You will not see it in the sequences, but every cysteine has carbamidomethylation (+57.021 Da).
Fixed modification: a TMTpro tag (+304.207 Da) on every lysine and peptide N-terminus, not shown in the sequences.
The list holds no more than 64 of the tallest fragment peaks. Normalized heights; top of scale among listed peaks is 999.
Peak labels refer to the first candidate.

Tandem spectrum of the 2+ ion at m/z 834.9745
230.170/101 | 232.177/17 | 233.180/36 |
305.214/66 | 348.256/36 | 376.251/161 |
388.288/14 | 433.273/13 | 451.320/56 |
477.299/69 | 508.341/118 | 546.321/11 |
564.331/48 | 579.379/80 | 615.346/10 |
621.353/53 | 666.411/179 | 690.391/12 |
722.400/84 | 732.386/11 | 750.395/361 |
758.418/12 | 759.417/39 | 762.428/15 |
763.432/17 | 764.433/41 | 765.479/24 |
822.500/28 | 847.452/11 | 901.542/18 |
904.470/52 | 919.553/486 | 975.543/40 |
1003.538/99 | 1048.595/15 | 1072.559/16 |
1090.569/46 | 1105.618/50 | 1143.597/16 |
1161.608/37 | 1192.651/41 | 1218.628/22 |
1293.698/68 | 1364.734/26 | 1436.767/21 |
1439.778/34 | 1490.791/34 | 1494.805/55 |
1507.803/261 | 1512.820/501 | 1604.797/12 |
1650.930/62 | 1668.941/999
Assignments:
451.320,y1
508.341,y2
579.379,y3
666.411,y4
765.479,y5
822.500,y6
919.553,y7
1048.595,y8
1105.618,y9
1192.651,y10
1293.698,y11
376.251,b1
477.299,b2
564.331,b3
621.353,b4
750.395,b5
847.452,b6
904.470,b7
1003.538,b8
1090.569,b9
1161.608,b10
1218.628,b11
901.542,y7-H2O
546.321,b3-H2O
732.386,b5-H2O
1072.559,b9-H2O
1143.597,b10-H2O
348.256,a1
722.400,a5
975.543,a8
1668.941,prec
305.214,whole tag
Sequence: ATSGEPGVSAGK - high
Calculated monoisotopic mass: 1667.9339 Da
Explained intensity: 72%
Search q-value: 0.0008
Source protein: MICOS complex subunit MIC60 (IMMT, A0A9F2RAL8)
Position in protein: 33-44
Species: Python bivittatus
Neutral mass: 1667.934 Da
Cleavage: one end was not made by the enzyme
Order not shown by the fragments: none

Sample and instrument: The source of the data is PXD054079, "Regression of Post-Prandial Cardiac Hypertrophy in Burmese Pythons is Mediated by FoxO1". The origin of the sample is Python bivittatus. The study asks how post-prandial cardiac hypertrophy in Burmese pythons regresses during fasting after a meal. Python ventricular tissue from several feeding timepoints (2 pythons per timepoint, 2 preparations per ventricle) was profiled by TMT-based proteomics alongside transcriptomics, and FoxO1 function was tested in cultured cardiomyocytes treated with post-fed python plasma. Recorded for this sample: material: heart ventricle tissue; mixed: pooled feeding timepoints (TMT multiplex). Peptides were produced with trypsin as the protease. The measurements were made on Q Exactive HF-X. Where isotope peaks gave a fragment's charge, it was converted to its singly charged m/z.